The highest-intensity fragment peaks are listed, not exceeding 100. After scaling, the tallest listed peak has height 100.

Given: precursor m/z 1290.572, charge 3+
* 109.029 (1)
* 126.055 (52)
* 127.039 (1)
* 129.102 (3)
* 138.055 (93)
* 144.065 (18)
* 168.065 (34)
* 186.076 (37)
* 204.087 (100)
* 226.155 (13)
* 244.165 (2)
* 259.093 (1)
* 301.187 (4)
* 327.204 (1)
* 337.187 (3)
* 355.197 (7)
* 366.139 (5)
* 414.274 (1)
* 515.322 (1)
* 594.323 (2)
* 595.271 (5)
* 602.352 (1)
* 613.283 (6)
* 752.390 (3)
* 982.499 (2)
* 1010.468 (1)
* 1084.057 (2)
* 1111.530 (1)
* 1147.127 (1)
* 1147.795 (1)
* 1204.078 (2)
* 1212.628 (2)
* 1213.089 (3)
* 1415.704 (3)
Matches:
1. EEPKEPAASAPEAQANSTLGPK plus an N-glycan near 1648 Da; its composition is open [good, 90%]
Peak assignments: [(244.165, "y2+"), (301.187, "y3+"), (414.274, "y4+"), (515.322, "y5+"), (602.352, "y6+"), (1212.628, "y12+"), (982.499, "y20++"), (259.093, "b2+"), (613.283, "b5+"), (1010.468, "b10+"), (129.102, "y1-H2O+"), (226.155, "y2-H2O+"), (595.271, "b5-H2O+"), (138.055, "HexNAc fragment oxonium"), (144.065, "HexNAc fragment oxonium"), (168.065, "HexNAc-2H2O oxonium"), (186.076, "HexNAc-H2O oxonium"), (204.087, "HexNAc oxonium"), (366.139, "HexHexNAc oxonium"), (1111.530, "Y0++"), (1213.089, "Y1++"), (337.187, "internal EPK-H2O"), (355.197, "internal EPK"), (594.323, "internal PKEPAA")]

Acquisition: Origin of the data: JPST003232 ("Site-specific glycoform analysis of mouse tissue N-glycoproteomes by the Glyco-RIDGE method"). The analysed material came from Mus musculus. The sample was digested using trypsin. MS instrument: LTQ Orbitrap Velos.